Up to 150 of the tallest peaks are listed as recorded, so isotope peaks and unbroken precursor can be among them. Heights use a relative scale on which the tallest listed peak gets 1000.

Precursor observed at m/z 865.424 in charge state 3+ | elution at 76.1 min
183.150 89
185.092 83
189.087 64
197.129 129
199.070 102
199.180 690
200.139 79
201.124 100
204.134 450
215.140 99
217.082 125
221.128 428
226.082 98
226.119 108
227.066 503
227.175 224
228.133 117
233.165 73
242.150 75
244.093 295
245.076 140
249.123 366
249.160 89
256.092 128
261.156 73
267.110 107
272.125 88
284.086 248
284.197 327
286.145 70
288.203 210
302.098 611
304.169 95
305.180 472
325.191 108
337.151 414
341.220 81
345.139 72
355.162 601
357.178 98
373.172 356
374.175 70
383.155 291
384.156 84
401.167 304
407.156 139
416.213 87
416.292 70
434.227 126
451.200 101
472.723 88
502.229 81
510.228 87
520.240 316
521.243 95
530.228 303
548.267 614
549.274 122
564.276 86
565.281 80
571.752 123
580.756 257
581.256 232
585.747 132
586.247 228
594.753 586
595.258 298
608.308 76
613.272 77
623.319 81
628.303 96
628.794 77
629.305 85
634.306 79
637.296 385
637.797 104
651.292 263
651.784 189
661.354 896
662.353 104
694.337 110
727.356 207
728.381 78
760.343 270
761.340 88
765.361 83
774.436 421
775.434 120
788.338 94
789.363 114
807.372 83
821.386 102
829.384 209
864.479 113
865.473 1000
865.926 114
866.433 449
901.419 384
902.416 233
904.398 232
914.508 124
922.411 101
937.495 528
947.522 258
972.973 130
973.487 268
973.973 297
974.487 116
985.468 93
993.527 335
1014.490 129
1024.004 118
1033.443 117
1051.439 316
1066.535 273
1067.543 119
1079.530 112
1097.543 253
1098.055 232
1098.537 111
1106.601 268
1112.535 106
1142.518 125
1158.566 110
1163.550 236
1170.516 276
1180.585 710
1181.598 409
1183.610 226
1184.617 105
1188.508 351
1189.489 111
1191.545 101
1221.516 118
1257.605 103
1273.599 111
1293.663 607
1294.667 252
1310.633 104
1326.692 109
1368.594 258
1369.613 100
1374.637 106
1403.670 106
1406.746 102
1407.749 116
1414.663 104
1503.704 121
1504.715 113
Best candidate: EDGVFMKDEHLLNEYILNETGK (99%)
Modified residues: none | Elemental formula: C114H176N28O39S | Calculated mass: 2593.2370 Da | Neutral mass: 2593.250 Da | Order not fixed by the main ion series: E1-D2, F5-K7, G21-K22
Fragment annotation: int LL-CO at 199.180; int LN-CO at 200.139; y2+ at 204.134; a2+ at 217.082; int NE-H2O at 226.082; b2-H2O+ at 227.066; int LL at 227.175; int LN at 228.133; int NE at 244.093; b2+ at 245.076; int EH at 267.110; int DGV at 272.125; b3-H2O+ at 284.086; b3+ at 302.098; y3+ at 305.180; int LLN at 341.220; int NET at 345.139; int LNE at 357.178; a4+ at 373.172; a4+ M+1 at 374.175; b4-H2O+ at 383.155; b4-H2O+ M+1 at 384.156; b4+ at 401.167; int NEY at 407.156; y4-H2O+ at 416.213; y4+ at 434.227; int KDEH at 510.228; int LNEY at 520.240; int LNEY M+1 at 521.243; b5-H2O+ at 530.228; y5+ at 548.267; y5+ M+1 at 549.274; b10-H2O++ at 585.747; b10-NH3++ at 586.247; b10++ at 594.753; b10++ M+1 at 595.258; b11++ at 651.292; y6+ at 661.354; y6+ M+1 at 662.353; y7+ at 774.436; y7+ M+1 at 775.434; b7-H2O+ at 789.363; b7+ at 807.372; b14++ at 829.384; b8-H2O+ at 904.398; b8+ at 922.411; y8+ at 937.495; b17++ at 1024.004; b9-H2O+ at 1033.443; b9+ at 1051.439; y9+ at 1066.535; y9+ M+1 at 1067.543; y18++ at 1097.543; y18++ M+1 at 1098.055; y10-NH3+ at 1163.550; y10+ at 1180.585; y10+ M+1 at 1181.598; b10+ at 1188.508; y11+ at 1293.663; y11+ M+1 at 1294.667; y12+ at 1406.746; y12+ M+1 at 1407.749; b12+ at 1414.663

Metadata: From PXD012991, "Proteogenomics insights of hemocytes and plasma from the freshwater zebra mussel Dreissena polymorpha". The sample material stems from Dreissena polymorpha. The proteins had been digested by trypsin. The spectra were recorded on Q Exactive.